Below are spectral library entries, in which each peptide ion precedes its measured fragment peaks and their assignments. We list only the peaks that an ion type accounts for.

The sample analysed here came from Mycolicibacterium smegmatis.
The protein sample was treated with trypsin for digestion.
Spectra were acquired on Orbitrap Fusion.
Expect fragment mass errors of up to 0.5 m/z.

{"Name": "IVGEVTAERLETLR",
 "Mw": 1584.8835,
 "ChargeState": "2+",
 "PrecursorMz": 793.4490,
 "x": [157.08, 175.12, 185.10, 213.12, 270.18, 389.25, 494.03, 594.51, 784.77, 1071.58, 1072.65, 1298.62, 1411.82, 1412.93],
 "height": [306, 865, 999, 421, 166, 335, 405, 688, 365, 228, 181, 111, 103, 91],
 "label": ["y1-H2O", "y1", "a2", "b2", "b3", "y3", "y8++", "y10++", "precursor-H2O++", "y9-NH3", "y9-NH3 isotope", "b12", "b13", "b13 isotope"]}
Assignment confidence: 0.99

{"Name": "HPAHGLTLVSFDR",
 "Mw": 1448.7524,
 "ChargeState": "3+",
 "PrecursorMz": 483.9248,
 "x": [120.24, 157.14, 158.14, 175.18, 207.17, 217.21, 222.19, 235.07, 250.60, 273.14, 306.22, 307.23, 348.84, 357.74, 420.24, 437.26, 500.22, 507.21, 524.28, 525.31, 573.09, 613.32, 614.43, 623.38, 624.27, 714.30, 736.41, 737.40, 837.41, 1007.67],
 "height": [58, 47, 148, 919, 156, 36, 434, 129, 348, 220, 242, 371, 999, 315, 151, 185, 410, 161, 933, 267, 110, 206, 69, 941, 400, 84, 350, 139, 247, 93],
 "label": ["imm(F)", "y1-H2O", "y1-NH3", "y1", "a2", "b2-H2O", "b4++", "b2", "b5++", "y2-NH3", "b3", "b6++", "b7-H2O++", "b7++", "y3-NH3", "y3", "b5", "y4-NH3 or b10++", "y4", "y4 isotope", "y10++", "b6", "b6 isotope", "y5", "y5 isotope", "b7", "y6", "y6 isotope", "y7", "y9"]}
Assignment confidence: 0.99

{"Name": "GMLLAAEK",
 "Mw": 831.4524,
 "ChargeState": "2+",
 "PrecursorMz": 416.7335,
 "x": [129.15, 147.16, 161.05, 189.09, 276.14, 347.21, 531.32, 532.35, 644.43, 645.36],
 "height": [509, 717, 999, 578, 523, 601, 644, 162, 401, 172],
 "label": ["y1-H2O", "y1", "a2", "b2", "y2", "y3", "y5", "y5 isotope", "y6", "y6 isotope"]}
Assignment confidence: 0.95

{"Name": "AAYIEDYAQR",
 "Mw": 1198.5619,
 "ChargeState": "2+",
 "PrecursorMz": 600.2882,
 "x": [136.09, 143.05, 158.17, 175.09, 286.14, 303.28, 306.12, 357.19, 374.21, 537.37, 538.27, 652.31, 763.34, 764.32, 781.37, 782.38, 894.44, 895.44, 1057.49, 1058.64],
 "height": [999, 64, 22, 116, 50, 51, 194, 50, 101, 281, 54, 260, 45, 62, 736, 169, 312, 93, 97, 37],
 "label": ["imm(Y)", "b2", "y1-NH3", "y1", "y2-NH3", "y2", "b3", "y3-NH3", "y3", "y4", "y4 isotope", "y5", "y6-H2O", "y6-NH3", "y6", "y6 isotope", "y7", "y7 isotope", "y8", "y8 isotope"]}
Assignment confidence: 0.99

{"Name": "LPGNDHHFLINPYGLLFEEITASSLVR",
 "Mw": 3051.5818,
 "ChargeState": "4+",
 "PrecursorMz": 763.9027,
 "x": [120.21, 136.14, 175.11, 274.15, 369.25, 387.24, 474.30, 516.47, 561.35, 562.32, 630.04, 632.42, 633.35, 678.50, 733.47, 734.51, 788.62, 844.94, 846.51, 901.67, 918.50, 957.53, 975.60, 976.54, 1031.58, 1032.71, 1039.75, 1104.60, 1105.55, 1144.58, 1145.67, 1251.61, 1252.64, 1258.66, 1259.68],
 "height": [144, 76, 306, 88, 117, 109, 264, 82, 438, 98, 619, 508, 149, 183, 999, 195, 965, 634, 245, 320, 113, 66, 204, 100, 114, 80, 125, 159, 73, 108, 94, 81, 48, 140, 90],
 "label": ["imm(F)", "imm(Y)", "y1", "y2", "y3-H2O", "y3", "y4", "b9++", "y5", "y5 isotope", "b11++", "y6", "y6 isotope", "b12++", "y7", "y7 isotope", "b14++", "b15++", "y8", "b16++", "b8", "y9-H2O", "y9", "y9 isotope", "b9", "b9 isotope", "b18++", "y10", "y10 isotope", "b10", "b10 isotope", "y11", "y11 isotope", "b11", "b11 isotope"]}
Assignment confidence: 0.99